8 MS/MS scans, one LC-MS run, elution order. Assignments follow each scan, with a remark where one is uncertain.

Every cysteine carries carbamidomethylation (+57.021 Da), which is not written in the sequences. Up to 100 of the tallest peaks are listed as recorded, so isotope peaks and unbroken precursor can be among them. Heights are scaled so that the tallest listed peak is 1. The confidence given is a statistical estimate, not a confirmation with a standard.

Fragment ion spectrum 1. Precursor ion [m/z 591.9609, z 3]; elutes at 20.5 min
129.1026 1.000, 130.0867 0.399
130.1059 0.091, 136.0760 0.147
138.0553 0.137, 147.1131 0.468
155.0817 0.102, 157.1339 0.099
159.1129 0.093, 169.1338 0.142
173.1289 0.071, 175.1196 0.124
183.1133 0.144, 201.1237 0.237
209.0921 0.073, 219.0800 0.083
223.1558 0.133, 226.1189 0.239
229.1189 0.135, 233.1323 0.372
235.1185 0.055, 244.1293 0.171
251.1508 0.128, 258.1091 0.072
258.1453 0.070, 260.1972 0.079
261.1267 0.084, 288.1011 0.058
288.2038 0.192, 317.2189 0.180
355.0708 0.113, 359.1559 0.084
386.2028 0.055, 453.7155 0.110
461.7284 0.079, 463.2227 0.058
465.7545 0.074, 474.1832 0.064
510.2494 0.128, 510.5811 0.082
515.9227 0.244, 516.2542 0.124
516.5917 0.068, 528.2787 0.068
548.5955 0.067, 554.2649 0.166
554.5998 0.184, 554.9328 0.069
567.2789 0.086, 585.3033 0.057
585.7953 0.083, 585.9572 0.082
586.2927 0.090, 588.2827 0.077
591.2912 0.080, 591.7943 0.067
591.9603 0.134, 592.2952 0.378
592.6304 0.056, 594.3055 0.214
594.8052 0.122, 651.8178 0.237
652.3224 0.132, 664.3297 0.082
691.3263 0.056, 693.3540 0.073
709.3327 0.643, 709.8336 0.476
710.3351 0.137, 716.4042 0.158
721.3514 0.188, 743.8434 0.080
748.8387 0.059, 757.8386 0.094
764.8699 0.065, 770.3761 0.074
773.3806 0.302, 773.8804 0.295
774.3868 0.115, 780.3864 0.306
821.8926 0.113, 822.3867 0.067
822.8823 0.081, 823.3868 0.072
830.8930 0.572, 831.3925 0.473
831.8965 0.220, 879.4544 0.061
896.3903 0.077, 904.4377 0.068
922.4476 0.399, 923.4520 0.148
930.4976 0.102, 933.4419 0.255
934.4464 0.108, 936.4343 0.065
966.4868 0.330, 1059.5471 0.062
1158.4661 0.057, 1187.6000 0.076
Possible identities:
#1 IDKDDQEVDRNEGLK (99%)
Modified residues: none
Backbone bonds with an ion: 11 of 14
Protein match: small monomeric GTPase (RAB18, A0A671V167)
Species: Sparus aurata
Matched peaks:
147.1131,y1
260.1972,y2
317.2189,y3
159.1129,y3^2+
716.4042,y6
930.4976,y8
465.7545,y8^2+
1059.5471,y9
1187.6000,y10
594.3055,y10^2+
651.8178,y11^2+
709.3327,y12^2+
773.3806,y13^2+
515.9227,y13^3+
830.8930,y14^2+
554.2649,y14^3+
229.1189,b2
757.8386,b13^2+
129.1026,y1-18
130.0867,y1-17
585.3033,y10-18^2+
585.7953,y10-17^2+
764.8699,y13-17^2+
821.8926,y14-18^2+
748.8387,b13-18^2+
201.1237,a2
585.9572,precursor-18^3+
591.9603,precursor^3+
359.1559,int(DKD)
474.1832,int(DKDD)
130.1059,y1-18 isotope
516.2542,y13^3+ isotope
516.5917,y13^3+ 2nd isotope
554.5998,y14^3+ isotope
554.9328,y14^3+ 2nd isotope
586.2927,precursor-18^3+ isotope
594.8052,y10^2+ isotope
652.3224,y11^2+ isotope
709.8336,y12^2+ isotope
710.3351,y12^2+ 2nd isotope
773.8804,y13^2+ isotope
774.3868,y13^2+ 2nd isotope
831.3925,y14^2+ isotope
831.8965,y14^2+ 2nd isotope

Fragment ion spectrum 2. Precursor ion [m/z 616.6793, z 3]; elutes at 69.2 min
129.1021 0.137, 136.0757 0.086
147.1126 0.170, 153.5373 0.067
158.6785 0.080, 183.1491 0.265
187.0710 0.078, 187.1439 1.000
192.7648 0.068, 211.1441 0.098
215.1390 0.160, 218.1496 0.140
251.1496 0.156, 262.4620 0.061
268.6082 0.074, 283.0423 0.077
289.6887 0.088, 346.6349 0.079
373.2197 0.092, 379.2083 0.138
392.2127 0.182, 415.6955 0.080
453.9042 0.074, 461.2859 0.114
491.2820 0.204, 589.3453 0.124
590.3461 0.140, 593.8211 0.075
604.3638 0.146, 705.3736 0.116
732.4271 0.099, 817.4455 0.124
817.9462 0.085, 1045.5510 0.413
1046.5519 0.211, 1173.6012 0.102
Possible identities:
#1 TLPILHQPSEQIVSSAK (99%)
Modified residues: none
Backbone bonds with an ion: 9 of 16
Protein match: Perilipin (PLIN2, A0A671YVB0)
Species: Sparus aurata
Matched peaks:
147.1126,y1
218.1496,y2
392.2127,y4
491.2820,y5
604.3638,y6
732.4271,y7
1045.5510,y10
1173.6012,y11
817.4455,y15^2+
215.1390,b2
129.1021,y1-18
187.1439,a2
183.1491,int(LP-28)
211.1441,int(LP)
251.1496,int(LH)
379.2083,int(LHQ)
461.2859,int(PILH)
589.3453,int(PILHQ)
817.9462,y15^2+ isotope
1046.5519,y10 isotope

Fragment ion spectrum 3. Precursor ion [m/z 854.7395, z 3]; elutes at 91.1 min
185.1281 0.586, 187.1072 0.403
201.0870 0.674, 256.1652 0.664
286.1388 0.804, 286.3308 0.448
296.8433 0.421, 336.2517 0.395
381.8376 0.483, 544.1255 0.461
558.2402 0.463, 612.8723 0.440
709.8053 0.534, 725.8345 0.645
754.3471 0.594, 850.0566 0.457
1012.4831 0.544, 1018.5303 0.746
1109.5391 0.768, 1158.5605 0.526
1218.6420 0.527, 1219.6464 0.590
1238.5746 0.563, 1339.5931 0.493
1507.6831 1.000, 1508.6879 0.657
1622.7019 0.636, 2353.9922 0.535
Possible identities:
#1 AIAEEVEVVDGPDESGEMFTRPGK (90%)
Modified residues: none
Backbone bonds with an ion: 7 of 23
Protein match: Cytochrome c1, heme protein, mitochondrial (Cyc1, A0A0F6MX22)
Species: Sparus aurata
Matched peaks:
1109.5391,y10
1238.5746,y11
725.8345,y13^2+
1507.6831,y14
754.3471,y14^2+
1622.7019,y15
185.1281,b2
256.1652,b3
187.1072,y2-17
1508.6879,y14 isotope

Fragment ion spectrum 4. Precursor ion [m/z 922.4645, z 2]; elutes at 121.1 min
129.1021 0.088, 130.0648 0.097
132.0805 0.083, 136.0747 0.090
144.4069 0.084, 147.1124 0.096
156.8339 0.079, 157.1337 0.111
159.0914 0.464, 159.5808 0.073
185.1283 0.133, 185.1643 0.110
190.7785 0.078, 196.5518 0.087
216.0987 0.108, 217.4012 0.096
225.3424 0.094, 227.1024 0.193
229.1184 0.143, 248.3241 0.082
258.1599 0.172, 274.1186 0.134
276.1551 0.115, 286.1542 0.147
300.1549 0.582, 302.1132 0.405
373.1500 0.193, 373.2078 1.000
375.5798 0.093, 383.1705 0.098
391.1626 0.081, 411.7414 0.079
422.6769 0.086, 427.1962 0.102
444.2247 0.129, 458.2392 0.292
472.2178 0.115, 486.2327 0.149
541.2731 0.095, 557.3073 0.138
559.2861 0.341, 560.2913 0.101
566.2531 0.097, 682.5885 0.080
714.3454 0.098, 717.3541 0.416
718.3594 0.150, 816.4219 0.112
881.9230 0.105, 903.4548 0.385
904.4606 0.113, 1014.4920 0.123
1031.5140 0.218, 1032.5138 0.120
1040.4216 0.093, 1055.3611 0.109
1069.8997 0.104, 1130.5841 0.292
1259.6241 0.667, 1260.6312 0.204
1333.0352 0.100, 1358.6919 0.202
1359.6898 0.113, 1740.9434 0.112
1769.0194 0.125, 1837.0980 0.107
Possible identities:
#1 LADWVEVQSVSAWPEK (99%)
Modified residues: none
Backbone bonds with an ion: 13 of 15
Protein match: Cytosolic non-specific dipeptidase (CNDP2, A0A671W6L7)
Species: Sparus aurata
Matched peaks:
147.1124,y1
276.1551,y2
373.2078,y3
559.2861,y4
717.3541,y6
816.4219,y7
903.4548,y8
1031.5140,y9
1130.5841,y10
1259.6241,y11
1358.6919,y12
185.1283,b2
300.1549,b3
486.2327,b4
714.3454,b6
129.1021,y1-18
541.2731,y4-18
1014.4920,y9-17
157.1337,a2
458.2392,a4
216.0987,int(QS)
227.1024,int(PE)
229.1184,int(VE)
258.1599,int(WV-28)
274.1186,int(DW-28)
286.1542,int(WV)
302.1132,int(DW)
373.1500,int(ADW)
444.2247,int(VSAW)
472.2178,int(ADWV)
159.0914,W immonium
560.2913,y4 isotope
718.3594,y6 isotope
904.4606,y8 isotope
1032.5138,y9 isotope
1260.6312,y11 isotope
1359.6898,y12 isotope

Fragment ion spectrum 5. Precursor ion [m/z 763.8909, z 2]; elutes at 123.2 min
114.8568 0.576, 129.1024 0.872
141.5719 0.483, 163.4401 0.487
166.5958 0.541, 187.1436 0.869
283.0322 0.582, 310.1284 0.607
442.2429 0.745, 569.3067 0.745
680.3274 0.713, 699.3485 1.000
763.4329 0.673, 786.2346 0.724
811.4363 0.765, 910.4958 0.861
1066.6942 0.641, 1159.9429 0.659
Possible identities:
#1 ITTGDEVIEFFQK (90%)
Modified residues: none
Backbone bonds with an ion: 3 of 12
Protein match: Kynurenine 3-monooxygenase (KMO, A0A671TTI4)
Species: Sparus aurata
Matched peaks:
569.3067,y4
811.4363,y6
910.4958,y7
129.1024,y1-18
680.3274,y5-18
187.1436,a2

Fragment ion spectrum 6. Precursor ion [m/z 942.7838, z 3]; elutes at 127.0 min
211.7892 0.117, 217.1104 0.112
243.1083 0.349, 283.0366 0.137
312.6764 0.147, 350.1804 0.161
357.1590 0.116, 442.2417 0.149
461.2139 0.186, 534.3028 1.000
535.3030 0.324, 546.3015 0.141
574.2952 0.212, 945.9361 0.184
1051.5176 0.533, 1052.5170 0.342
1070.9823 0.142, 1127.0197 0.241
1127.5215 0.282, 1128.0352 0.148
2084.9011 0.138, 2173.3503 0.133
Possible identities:
#1 FANQILSYGSELEADHPGFTDPVYR (60%)
Matched peaks:
534.3028,y4
1051.5176,y9
1127.0197,y20^2+
461.2139,b4
574.2952,b5
546.3015,a5
243.1083,int(NQ)
535.3030,y4 isotope
1052.5170,y9 isotope
1127.5215,y20^2+ isotope

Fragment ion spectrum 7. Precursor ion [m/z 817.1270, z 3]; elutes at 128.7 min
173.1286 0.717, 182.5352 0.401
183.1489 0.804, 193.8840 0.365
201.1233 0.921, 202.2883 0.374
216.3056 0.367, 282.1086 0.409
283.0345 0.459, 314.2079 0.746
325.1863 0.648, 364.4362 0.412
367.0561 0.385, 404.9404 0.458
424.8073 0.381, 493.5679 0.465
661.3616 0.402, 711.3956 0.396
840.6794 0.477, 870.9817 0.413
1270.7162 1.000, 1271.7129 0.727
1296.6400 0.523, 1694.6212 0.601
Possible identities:
#1 SLLAPLNLEIDPTIQAVRTQEK (60%)
Matched peaks:
661.3616,y5
1270.7162,y11
870.9817,y15^2+
201.1233,b2
314.2079,b3
173.1286,a2
325.1863,int(PLN)
1271.7129,y11 isotope

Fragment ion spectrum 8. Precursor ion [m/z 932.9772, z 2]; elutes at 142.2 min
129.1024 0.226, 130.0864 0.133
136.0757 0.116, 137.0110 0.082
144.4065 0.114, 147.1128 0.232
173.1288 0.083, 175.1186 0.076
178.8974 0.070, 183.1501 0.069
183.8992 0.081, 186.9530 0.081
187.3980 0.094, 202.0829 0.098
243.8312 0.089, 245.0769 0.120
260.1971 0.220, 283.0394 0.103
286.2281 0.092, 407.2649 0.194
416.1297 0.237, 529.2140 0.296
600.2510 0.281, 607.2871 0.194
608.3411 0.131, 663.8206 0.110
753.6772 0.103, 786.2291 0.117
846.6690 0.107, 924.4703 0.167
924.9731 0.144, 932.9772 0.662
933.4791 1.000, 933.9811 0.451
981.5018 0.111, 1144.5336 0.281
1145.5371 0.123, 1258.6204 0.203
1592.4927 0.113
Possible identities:
#1 ELRELMENELSNFLK (90%)
Modified residues: none
Backbone bonds with an ion: 5 of 14
Protein match: S100 calcium binding protein A10a (LOC115578378, A0A671UNN3)
Species: Sparus aurata
Matched peaks:
147.1128,y1
260.1971,y2
407.2649,y3
608.3411,y5
1144.5336,b9
129.1024,y1-18
130.0864,y1-17
663.8206,b11-18^2+
924.4703,precursor-17^2+
932.9772,precursor^2+
924.9731,precursor-17^2+ isotope
933.4791,precursor^2+ isotope
933.9811,precursor^2+ 2nd isotope
1145.5371,b9 isotope

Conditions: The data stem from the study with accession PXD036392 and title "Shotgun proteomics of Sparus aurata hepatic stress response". The sample was prepared from Sparus aurata. Conditions of this sample: material: liver; trial: overcrowding; time: 54 days. Digestion protease: trypsin. MS/MS acquired on Q Exactive.